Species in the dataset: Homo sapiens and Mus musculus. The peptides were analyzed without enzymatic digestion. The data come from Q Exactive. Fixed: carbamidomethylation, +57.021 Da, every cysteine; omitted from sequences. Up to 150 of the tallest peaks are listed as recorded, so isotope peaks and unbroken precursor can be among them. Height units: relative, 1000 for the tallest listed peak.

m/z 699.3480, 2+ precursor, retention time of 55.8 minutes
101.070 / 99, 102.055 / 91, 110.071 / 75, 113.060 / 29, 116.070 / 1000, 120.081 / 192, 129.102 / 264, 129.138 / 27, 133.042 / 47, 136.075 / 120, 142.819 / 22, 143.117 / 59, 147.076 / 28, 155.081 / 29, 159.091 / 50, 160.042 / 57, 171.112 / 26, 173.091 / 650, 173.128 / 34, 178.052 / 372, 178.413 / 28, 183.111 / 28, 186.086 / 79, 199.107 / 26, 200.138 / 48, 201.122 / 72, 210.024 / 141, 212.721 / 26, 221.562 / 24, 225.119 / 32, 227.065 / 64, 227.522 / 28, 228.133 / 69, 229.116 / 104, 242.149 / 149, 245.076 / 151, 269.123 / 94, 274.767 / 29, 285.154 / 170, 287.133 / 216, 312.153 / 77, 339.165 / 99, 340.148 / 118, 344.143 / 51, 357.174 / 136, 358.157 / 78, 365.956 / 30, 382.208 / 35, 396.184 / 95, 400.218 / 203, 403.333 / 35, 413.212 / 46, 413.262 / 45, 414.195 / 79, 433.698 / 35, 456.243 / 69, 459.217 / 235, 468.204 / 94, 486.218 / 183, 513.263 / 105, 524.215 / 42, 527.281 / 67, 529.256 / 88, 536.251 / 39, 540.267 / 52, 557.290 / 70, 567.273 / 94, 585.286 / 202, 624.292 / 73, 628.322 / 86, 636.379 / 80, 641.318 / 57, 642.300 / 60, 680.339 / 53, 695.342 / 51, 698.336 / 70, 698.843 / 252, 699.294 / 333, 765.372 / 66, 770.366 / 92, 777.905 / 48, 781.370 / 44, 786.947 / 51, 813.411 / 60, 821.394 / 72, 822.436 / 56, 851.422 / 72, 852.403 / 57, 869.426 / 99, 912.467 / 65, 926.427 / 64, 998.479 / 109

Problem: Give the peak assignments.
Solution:
101.070 → imm. Q
102.055 → a_1
116.070 → y_1
143.117 → internal-LG-CO
155.081 → y_2-H2O
171.112 → internal-LG
173.091 → y_2
186.086 → internal-GQ
200.138 → internal-QV-CO
201.122 → internal-DL-CO
227.065 → b_2-H2O
228.133 → internal-QV
229.116 → internal-DL
242.149 → internal-LQ
245.076 → b_2
269.123 → y_4-H2O
285.154 → internal-QVG
287.133 → y_4
340.148 → b_3-H2O
357.174 → internal-DLQ
358.157 → b_3
400.218 → y_5
413.212 → internal-QVGQ
414.195 → internal-GQVE
456.243 → internal-DLQV
468.204 → b_4-H2O
486.218 → b_4
529.256 → y_6
557.290 → a_5
567.273 → b_5-H2O
585.286 → b_5
624.292 → b_6-H2O
628.322 → y_7
642.300 → b_6
770.366 → b_7
813.411 → y_9
851.422 → b_8-H2O
852.403 → b_8-NH3
869.426 → b_8
912.467 → y_10
998.479 → b_9

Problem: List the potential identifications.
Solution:
* EDLQVGQVELGGGP (99%)

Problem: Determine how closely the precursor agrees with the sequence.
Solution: Calculated m/z: 699.3490; error: -1.4 ppm.

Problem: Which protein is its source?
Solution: Insulin (INS, P01308, Homo sapiens), residues 59 to 72.

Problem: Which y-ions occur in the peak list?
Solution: y1, y2, y4, y5, y6, y7, y9 and y10.